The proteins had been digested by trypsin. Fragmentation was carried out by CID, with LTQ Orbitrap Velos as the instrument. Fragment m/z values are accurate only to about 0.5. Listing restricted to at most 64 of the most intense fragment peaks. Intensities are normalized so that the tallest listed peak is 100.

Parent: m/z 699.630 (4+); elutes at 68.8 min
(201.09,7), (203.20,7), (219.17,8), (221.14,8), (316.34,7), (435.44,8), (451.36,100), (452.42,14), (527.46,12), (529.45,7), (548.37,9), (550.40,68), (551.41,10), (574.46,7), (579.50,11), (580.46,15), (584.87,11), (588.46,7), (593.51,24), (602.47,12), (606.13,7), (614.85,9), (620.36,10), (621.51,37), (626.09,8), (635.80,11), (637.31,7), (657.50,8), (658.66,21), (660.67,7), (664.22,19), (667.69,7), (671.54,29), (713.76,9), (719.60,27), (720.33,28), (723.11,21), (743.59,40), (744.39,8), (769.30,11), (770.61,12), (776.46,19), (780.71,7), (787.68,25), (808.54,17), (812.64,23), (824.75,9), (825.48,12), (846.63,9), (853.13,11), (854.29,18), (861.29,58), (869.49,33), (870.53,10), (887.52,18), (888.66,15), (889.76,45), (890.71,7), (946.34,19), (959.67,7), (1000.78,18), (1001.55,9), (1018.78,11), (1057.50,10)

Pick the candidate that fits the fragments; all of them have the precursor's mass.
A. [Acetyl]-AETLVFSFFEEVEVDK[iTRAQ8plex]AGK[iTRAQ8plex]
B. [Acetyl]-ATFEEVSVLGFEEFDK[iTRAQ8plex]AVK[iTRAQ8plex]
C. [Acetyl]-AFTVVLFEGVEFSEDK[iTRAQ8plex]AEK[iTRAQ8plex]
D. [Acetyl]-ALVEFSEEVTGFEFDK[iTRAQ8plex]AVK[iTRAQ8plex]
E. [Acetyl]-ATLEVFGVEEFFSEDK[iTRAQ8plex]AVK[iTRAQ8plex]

Answer: B

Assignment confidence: near certain
Peak identities:
451.36  y1
452.42  y1 13C
527.46  y4++
529.45  b10-H2O++
550.40  y2
551.41  y2 13C
574.46  y9+++
593.51  y10+++
620.36  b5
621.51  y3
664.22  y12+++
723.11  y7++
769.30  y15+++
787.68  y8++
861.29  y9++ or y17+++
887.52  b8-H2O
889.76  y10++
946.34  y11++